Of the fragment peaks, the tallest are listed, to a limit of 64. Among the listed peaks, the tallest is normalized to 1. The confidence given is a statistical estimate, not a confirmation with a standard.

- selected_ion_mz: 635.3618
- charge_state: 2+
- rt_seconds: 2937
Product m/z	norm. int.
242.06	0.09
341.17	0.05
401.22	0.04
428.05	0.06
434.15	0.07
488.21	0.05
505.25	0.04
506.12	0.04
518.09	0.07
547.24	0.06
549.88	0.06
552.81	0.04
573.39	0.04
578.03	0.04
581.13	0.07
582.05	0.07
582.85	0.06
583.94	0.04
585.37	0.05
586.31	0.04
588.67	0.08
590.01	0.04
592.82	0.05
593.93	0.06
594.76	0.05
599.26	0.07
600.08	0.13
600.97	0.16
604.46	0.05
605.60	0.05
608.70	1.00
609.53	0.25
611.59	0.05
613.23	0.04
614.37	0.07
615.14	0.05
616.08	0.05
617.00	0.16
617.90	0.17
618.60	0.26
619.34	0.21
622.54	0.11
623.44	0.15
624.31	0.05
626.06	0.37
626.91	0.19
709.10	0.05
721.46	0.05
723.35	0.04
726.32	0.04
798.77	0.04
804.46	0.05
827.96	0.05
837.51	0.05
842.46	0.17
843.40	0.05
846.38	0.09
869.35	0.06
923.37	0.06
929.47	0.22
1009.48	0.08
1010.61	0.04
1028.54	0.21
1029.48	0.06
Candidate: LQVSPVVISN[Deamidated]GR
How sure: 90%
PTMs: deamidation on N10
Formula: C55H96N16O18
Theoretical neutral mass: 1268.7089 Da
Precursor mass error: +0.2 ppm
Bond coverage: 5 of 11
Neutral mass: 1268.709 Da
Residues the ladder does not order: L1-Q2, P5-V7, S9-R12
Ions assigned:
242.06 b2
341.17 b3
434.15 y4
547.24 y5
626.06 parent-H2O++
723.35 b7
842.46 y8
843.40 y8 iso1
929.47 y9
1028.54 y10
1029.48 y10 iso1

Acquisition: Enzymatic digestion was performed using trypsin. Precursor fragmentation: CID. Fragment tolerance: 0.5 m/z.